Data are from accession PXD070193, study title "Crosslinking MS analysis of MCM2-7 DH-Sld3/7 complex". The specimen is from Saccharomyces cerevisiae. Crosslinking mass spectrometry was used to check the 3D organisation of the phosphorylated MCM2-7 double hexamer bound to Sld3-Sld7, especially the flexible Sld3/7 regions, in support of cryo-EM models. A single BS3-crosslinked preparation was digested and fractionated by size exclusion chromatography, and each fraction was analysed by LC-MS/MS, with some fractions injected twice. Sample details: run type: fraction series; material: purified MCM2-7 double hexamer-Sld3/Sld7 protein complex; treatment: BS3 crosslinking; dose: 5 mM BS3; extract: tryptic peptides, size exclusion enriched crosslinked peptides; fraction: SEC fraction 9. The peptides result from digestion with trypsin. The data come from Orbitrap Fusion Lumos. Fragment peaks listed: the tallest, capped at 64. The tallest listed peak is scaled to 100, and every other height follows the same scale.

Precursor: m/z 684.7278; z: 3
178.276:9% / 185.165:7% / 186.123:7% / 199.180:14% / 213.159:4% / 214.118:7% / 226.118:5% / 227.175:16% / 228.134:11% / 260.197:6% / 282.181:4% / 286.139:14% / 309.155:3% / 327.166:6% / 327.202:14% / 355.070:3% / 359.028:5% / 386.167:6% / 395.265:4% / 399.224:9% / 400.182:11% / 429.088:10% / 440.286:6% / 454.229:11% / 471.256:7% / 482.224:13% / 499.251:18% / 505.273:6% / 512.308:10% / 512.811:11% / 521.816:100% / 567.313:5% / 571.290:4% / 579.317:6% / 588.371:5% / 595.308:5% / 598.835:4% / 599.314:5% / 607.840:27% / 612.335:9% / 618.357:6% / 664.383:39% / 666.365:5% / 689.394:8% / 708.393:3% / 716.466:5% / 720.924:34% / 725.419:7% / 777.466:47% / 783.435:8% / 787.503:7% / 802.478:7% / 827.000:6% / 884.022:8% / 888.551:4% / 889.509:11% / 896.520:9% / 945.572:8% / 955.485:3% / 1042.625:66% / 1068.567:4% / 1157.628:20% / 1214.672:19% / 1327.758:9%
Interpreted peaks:
m/z 260.197: y2
m/z 588.371: y5
m/z 716.466: y6
m/z 787.503: y7
m/z 888.551: y8
m/z 945.572: y9
m/z 1042.625: y10
m/z 521.816: y10++
m/z 1214.672: y12
m/z 607.840: y12++
m/z 1327.758: y13
m/z 664.383: y13++
m/z 720.924: y14++
m/z 777.466: y15++
m/z 827.000: y16++
m/z 884.022: y17++
m/z 286.139: b3
m/z 400.182: b4
m/z 499.251: b5
m/z 612.335: b6
m/z 725.419: b7
m/z 512.811: y10-H2O++
m/z 598.835: y12-H2O++
m/z 482.224: b5-NH3
m/z 595.308: b6-NH3
m/z 708.393: b7-NH3
m/z 471.256: a5
m/z 185.165: internal VL-CO
m/z 186.123: internal NV-CO
m/z 199.180: internal LL-CO
m/z 213.159: internal VL
m/z 214.118: internal NV
m/z 227.175: internal LL
m/z 228.134: internal IN
m/z 327.166: internal PGTA
m/z 327.202: internal INV
m/z 399.224: internal LLGD
m/z 440.286: internal INVL
Assignment: GDINVLLLGDPGTAKSQILK (about even, 50%); GDINVLLLGDPGTAKSQLLK (about even, 50%)
Leucine and isoleucine cannot be told apart here.